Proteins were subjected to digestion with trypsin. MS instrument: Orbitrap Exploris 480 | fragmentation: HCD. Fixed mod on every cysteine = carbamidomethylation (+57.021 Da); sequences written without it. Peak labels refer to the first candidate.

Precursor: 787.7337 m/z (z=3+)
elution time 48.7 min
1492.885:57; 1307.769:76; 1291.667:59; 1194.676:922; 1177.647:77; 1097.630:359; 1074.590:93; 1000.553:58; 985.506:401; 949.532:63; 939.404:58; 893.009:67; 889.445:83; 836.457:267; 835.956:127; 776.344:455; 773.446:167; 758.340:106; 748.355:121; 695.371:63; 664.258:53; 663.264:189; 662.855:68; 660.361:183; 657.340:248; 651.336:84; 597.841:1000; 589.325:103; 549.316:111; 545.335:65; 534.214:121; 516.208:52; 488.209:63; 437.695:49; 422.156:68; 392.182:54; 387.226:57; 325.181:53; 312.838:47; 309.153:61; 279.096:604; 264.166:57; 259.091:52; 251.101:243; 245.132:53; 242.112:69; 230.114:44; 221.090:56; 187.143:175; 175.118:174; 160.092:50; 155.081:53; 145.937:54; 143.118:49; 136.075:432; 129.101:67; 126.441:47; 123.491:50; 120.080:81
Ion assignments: 175.118 is y1 | 545.335 is y4 | 660.361 is y5 | 773.446 is y6 | 387.226 is y6++ | 1097.630 is y9 | 549.316 is y9++ | 1194.676 is y10 | 597.841 is y10++ | 1307.769 is y11 | 985.506 is y17++ | 657.340 is y17+++ | 279.096 is b2 | 392.182 is b3 | 264.166 is y4-H2O++ | 1177.647 is y10-NH3 | 589.325 is y10-NH3++ | 251.101 is a2 | 155.081 is internal PG | 242.112 is internal PGS | 259.091 is internal EE | 309.153 is internal PPN | 422.156 is internal YEE | 534.214 is internal PGSYE | 136.075 is imm. Y
Peptide call: YDLPGSYEELPPNLLDELKR
Posterior probability: 90%
Precursor mass error: -4.5 ppm; Share of listed intensity explained: 65%; Bond coverage: 9 of 19; Order taken from the database: Y1-D2, P4-E9, P12-L14, E17-K19